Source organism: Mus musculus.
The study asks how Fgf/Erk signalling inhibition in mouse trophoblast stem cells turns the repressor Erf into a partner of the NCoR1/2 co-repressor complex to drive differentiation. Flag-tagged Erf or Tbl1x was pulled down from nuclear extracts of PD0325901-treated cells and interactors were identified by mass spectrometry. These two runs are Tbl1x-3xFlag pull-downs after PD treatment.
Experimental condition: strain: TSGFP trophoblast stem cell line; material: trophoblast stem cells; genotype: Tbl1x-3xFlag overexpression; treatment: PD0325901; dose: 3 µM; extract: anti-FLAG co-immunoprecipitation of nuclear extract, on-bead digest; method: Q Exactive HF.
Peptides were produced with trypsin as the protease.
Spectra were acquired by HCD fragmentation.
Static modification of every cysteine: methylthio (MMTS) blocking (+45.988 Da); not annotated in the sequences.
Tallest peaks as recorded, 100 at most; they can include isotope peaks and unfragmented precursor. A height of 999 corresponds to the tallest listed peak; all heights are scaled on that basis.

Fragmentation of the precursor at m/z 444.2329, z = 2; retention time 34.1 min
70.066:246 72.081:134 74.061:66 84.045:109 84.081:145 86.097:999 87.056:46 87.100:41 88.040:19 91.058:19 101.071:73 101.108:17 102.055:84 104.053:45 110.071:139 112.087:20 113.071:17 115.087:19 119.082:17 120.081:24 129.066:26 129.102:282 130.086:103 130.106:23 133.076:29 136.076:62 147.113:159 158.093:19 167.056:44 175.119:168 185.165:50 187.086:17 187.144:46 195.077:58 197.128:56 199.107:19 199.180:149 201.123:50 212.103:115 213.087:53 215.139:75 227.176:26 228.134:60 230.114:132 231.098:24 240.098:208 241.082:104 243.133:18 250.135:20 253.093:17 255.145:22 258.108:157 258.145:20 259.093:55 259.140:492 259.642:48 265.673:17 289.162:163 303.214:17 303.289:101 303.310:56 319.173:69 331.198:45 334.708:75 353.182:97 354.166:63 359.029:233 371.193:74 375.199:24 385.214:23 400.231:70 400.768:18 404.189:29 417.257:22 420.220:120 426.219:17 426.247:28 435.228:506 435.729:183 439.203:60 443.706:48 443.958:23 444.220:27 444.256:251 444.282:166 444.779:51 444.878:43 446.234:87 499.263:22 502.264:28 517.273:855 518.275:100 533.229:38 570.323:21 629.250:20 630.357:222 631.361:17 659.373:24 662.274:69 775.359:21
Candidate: QELPTGSR 98%
Modified residues: none; Molecular formula: C36H62N12O14; Calculated mass: 886.4508 Da; Cleavages seen: 5 of 7; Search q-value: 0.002; From protein: Kinesin-like protein KIF23 (Kif23, E9Q5G3); Neutral mass: 886.451 Da; Stretches of unproven order: Q1-E2, G6-S7
Interpreted peaks:
175.119: y1
319.173: y3
420.220: y4
517.273: y5
259.140: y5++
630.357: y6
258.108: b2
371.193: b3
158.093: y1-NH3
499.263: y5-H2O
250.135: y5-H2O++
240.098: b2-H2O
241.082: b2-NH3
353.182: b3-H2O
354.166: b3-NH3
101.071: a1
230.114: a2
435.228: precursor-H2O++
199.107: internal PT
215.139: internal EL-CO
243.133: internal EL
70.066: imm(P)
74.061: imm(T)
84.045: imm(E-H2O)
86.097: imm(L/I)
102.055: imm(E)
112.087: imm(R-NH3)
87.100: imm(L/I) 13C
259.642: y5++ 13C
435.729: precursor-H2O++ 13C
518.275: y5 13C
631.361: y6 13C